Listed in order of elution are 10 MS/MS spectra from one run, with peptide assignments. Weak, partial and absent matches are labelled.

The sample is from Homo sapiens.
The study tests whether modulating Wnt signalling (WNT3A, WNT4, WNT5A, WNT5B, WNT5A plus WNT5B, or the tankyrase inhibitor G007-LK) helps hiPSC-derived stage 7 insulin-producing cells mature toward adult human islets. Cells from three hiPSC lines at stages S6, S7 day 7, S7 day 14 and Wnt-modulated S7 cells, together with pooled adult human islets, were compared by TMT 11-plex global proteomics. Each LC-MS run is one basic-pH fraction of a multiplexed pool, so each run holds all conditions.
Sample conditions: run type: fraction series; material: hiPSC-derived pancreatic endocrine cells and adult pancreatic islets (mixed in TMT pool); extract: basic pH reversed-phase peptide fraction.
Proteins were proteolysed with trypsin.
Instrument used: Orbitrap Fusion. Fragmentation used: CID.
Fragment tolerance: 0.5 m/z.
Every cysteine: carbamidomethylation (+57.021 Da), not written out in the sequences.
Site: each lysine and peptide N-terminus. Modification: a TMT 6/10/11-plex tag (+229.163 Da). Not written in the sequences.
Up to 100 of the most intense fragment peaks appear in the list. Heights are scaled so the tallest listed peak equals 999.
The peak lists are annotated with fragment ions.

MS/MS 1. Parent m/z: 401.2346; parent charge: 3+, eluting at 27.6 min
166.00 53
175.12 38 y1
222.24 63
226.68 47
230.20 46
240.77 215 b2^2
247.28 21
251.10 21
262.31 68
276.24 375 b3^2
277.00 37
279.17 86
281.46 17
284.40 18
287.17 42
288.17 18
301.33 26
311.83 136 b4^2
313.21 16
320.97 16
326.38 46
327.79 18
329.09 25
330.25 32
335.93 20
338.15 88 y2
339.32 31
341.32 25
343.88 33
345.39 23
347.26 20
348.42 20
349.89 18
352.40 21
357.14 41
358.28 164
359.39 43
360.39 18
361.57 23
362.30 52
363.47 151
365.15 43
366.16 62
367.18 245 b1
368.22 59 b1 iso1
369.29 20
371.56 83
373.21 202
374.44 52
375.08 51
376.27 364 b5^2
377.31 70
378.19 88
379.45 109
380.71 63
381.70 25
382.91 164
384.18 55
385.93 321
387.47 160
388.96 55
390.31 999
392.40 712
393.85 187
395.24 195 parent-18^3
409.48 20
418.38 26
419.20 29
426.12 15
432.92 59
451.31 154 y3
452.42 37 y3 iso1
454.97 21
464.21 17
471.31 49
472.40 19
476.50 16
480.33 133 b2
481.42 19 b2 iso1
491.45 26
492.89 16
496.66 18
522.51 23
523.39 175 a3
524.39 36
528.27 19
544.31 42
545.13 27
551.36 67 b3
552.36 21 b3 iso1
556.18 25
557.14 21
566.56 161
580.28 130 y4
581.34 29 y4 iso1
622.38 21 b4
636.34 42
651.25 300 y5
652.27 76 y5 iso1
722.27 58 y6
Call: HLAAELYR - 98%
Explained intensity: 34%
Cleavages seen: 7 of 7
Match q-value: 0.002
Organism: Homo sapiens

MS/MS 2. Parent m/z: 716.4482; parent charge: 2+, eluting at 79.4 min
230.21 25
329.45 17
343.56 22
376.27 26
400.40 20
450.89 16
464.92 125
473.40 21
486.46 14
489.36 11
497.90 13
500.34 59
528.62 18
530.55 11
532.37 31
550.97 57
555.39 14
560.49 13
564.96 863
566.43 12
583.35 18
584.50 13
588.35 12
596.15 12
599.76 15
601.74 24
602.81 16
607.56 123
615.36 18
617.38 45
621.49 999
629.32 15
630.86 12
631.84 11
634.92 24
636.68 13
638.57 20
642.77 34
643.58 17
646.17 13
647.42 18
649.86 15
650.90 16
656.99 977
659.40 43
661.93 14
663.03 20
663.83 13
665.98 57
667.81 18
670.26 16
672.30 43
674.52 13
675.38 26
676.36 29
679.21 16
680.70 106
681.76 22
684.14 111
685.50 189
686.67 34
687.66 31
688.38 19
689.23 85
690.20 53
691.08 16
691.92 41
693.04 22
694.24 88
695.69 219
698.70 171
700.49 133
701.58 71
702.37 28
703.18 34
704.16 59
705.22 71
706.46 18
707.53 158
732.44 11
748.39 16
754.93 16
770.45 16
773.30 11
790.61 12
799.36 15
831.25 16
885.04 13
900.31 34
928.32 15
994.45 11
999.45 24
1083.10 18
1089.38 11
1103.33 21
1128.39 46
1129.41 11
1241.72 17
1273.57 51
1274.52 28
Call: unidentified

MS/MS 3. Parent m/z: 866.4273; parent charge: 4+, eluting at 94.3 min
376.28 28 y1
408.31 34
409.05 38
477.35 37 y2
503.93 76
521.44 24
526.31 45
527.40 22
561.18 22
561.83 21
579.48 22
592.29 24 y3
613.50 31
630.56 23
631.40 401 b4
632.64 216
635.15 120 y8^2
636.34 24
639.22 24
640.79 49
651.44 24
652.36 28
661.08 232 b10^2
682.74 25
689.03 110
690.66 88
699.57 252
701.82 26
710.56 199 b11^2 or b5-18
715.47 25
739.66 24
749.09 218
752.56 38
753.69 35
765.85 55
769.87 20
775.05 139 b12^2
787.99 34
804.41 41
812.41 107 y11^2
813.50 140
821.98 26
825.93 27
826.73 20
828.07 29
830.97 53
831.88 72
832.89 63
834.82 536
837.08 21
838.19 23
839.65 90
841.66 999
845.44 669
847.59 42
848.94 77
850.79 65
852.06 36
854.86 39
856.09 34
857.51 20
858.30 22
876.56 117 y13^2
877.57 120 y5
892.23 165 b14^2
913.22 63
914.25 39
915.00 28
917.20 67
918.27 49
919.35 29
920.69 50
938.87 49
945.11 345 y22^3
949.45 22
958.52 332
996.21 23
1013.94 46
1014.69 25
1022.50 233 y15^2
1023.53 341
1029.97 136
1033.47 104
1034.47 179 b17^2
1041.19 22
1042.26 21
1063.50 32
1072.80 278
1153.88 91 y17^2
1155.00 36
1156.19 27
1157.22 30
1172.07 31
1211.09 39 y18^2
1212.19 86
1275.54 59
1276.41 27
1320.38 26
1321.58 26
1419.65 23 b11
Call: VSSQPGQQ(+0.98)DYVEYAGQVQFDEREDTK - 55% / VSSQPGQ(+0.98)QDYVEYAGQVQFDEREDTK - 20% / VSSQPGQQDYVEYAGQVQFDEREDTK isolated at M+1 - 15%
Organism: Homo sapiens

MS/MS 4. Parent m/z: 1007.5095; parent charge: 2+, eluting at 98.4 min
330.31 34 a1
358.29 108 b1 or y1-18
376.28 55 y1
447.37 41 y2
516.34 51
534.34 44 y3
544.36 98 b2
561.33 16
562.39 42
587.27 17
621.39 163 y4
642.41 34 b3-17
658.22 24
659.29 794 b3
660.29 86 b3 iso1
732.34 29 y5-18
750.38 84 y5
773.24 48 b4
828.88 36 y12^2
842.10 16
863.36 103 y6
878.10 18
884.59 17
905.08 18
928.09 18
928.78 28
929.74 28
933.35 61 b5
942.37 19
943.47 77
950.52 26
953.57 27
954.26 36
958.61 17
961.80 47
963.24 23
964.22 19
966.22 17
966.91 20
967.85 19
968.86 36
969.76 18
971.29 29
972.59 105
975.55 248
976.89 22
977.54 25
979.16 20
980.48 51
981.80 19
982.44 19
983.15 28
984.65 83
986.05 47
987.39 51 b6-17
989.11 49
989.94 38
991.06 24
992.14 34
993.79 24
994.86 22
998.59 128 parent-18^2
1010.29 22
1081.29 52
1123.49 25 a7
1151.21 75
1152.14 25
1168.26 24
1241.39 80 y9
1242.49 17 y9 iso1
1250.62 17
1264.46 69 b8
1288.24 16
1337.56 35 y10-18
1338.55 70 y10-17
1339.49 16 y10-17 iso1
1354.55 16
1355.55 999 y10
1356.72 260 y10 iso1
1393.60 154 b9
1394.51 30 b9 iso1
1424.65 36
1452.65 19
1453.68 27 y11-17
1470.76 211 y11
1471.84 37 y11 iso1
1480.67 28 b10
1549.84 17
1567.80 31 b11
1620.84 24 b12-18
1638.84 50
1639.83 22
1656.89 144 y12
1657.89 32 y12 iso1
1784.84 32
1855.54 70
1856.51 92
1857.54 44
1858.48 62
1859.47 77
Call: QWN(+0.98)NCAFLESSAK - 80% / QWNN(+0.98)CAFLESSAK - 20%
Same sequence; the site is what is uncertain.

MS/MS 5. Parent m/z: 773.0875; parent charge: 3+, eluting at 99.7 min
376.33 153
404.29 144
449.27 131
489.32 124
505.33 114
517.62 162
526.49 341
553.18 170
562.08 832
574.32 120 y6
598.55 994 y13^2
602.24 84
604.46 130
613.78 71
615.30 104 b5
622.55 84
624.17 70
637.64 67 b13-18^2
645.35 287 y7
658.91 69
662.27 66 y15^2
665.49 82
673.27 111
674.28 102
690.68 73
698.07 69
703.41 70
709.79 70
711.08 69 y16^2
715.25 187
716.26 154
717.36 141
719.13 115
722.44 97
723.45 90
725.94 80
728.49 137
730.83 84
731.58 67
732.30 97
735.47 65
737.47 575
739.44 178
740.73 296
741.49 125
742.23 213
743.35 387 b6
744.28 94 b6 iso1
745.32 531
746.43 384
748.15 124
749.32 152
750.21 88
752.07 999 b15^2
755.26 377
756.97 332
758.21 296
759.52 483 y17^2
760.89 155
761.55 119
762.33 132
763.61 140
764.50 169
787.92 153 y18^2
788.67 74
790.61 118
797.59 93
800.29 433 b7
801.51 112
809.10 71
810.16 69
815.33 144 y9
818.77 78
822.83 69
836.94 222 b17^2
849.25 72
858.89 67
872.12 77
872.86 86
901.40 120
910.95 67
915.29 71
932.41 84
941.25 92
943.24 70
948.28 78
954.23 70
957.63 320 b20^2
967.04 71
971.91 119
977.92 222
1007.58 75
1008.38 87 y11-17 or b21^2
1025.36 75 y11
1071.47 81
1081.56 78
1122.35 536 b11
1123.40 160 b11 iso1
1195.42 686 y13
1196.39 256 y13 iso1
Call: GSP(+15.99)GAQGPPGAP(+15.99)GPLGIAGITGAR - 70% / another sequence or form - 30%

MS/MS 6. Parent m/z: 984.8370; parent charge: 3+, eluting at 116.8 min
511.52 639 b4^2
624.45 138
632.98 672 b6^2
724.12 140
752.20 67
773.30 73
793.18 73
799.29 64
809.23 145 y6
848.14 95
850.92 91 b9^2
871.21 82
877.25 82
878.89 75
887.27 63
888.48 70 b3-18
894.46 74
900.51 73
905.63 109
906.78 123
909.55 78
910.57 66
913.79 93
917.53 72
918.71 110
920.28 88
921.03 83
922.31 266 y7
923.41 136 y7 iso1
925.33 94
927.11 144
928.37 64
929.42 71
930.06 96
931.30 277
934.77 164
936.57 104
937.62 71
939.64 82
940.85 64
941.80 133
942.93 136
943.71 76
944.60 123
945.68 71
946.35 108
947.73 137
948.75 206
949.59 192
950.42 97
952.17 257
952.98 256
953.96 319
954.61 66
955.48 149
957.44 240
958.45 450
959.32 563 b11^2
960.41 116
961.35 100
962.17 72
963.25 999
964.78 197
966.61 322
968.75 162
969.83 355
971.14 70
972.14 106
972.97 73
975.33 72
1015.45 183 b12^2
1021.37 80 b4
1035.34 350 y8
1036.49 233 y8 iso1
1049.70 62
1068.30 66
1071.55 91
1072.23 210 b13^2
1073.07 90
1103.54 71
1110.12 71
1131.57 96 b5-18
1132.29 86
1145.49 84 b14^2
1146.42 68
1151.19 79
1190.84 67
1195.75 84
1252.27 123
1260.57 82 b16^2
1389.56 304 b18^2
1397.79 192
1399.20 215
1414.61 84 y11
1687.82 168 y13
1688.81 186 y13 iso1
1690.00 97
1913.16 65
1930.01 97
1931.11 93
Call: KRYDQDLCYTDILFTEQER isolated at M+1 - 98%
Explained intensity: 31%
Cleavages seen: 10 of 18
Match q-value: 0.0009
Organism: Homo sapiens

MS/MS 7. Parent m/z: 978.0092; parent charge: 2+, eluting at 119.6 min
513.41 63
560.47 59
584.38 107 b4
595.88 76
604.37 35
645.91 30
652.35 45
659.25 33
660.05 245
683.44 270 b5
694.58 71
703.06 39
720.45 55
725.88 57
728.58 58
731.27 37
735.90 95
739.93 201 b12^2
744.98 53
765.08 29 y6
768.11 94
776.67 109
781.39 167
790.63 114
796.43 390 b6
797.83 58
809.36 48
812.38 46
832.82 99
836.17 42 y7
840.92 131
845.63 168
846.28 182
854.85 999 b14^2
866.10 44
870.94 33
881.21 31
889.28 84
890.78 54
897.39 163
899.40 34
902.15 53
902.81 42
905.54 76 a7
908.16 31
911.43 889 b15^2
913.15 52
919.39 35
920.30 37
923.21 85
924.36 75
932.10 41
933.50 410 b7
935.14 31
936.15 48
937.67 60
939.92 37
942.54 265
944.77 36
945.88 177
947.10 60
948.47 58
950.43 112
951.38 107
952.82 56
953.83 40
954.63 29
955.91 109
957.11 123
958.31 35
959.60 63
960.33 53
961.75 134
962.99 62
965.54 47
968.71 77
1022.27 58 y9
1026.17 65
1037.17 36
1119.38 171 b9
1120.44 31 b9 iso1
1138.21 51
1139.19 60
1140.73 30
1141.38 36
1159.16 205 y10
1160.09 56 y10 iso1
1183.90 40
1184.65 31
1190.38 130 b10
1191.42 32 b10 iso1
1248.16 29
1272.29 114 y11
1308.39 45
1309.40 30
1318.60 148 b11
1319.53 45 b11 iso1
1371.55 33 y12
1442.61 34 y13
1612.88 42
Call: LGLAVIHGEAQCTELD - 99%
Explained intensity: 45%
Cleavages seen: 11 of 15
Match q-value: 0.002
Organism: Homo sapiens

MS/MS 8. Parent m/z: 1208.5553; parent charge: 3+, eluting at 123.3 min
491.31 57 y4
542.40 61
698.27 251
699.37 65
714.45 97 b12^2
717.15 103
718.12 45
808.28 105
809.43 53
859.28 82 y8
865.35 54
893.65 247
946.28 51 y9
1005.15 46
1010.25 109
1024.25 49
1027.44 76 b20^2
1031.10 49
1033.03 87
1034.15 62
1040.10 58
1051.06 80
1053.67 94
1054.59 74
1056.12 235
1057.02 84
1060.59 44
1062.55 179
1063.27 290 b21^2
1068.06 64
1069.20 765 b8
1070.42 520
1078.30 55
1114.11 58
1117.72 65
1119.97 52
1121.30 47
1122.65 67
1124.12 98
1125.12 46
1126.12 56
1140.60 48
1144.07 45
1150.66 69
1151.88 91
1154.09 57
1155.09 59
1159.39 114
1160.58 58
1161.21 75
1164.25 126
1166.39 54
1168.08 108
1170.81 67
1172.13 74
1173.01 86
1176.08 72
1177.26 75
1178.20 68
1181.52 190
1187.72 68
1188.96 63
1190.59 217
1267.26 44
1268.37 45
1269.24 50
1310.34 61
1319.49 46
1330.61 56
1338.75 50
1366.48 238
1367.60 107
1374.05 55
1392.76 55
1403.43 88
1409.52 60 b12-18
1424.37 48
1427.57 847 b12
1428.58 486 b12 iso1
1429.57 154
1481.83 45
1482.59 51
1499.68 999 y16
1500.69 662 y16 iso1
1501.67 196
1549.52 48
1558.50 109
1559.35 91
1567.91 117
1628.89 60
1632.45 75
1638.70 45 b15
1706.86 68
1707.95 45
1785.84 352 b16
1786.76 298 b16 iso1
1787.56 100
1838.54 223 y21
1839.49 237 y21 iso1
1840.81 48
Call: LYQSAGGM(+31.99)P(+15.99)GGMPGGFPGGGAPPSGGASSGPTIEEVD - 30% / another sequence or form - 70%

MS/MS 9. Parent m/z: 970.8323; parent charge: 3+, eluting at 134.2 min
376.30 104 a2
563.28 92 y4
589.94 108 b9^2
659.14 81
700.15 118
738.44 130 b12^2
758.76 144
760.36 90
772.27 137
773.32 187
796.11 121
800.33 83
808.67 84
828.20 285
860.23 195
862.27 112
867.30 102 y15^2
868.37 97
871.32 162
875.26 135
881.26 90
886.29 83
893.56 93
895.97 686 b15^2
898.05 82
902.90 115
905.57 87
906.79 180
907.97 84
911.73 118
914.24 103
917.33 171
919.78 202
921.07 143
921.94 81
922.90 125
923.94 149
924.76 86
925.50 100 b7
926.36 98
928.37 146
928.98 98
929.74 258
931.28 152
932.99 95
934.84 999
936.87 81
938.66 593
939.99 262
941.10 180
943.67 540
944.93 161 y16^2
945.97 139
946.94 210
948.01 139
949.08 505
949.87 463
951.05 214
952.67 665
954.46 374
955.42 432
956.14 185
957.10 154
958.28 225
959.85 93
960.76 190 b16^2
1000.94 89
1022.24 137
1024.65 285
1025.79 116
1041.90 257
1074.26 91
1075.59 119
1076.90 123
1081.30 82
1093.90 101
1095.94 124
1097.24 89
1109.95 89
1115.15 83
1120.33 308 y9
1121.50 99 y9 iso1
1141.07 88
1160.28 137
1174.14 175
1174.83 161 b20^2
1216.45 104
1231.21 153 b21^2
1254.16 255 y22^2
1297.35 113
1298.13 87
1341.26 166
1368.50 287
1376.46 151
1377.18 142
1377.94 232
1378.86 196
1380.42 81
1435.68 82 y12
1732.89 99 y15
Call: SSPQAQPPRPAELSDEEVAELFQR - 99%
Explained intensity: 16%
Cleavages seen: 9 of 23
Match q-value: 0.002
Organism: Homo sapiens

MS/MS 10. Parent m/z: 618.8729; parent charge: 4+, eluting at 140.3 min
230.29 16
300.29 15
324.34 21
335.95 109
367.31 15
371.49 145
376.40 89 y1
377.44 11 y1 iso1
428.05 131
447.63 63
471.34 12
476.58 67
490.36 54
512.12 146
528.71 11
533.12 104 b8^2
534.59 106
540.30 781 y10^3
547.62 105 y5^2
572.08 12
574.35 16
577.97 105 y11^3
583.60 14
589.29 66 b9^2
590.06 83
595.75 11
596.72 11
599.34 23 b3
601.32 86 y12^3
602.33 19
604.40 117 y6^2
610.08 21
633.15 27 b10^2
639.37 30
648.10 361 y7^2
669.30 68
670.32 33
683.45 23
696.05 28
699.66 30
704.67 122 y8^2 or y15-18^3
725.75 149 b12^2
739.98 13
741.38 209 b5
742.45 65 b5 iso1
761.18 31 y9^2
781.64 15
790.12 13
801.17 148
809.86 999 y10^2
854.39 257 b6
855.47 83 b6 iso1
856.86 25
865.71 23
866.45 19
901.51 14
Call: LQQAALPLLSNAECKK isolated at M+1 - 99%
Explained intensity: 71%
Cleavages seen: 11 of 15
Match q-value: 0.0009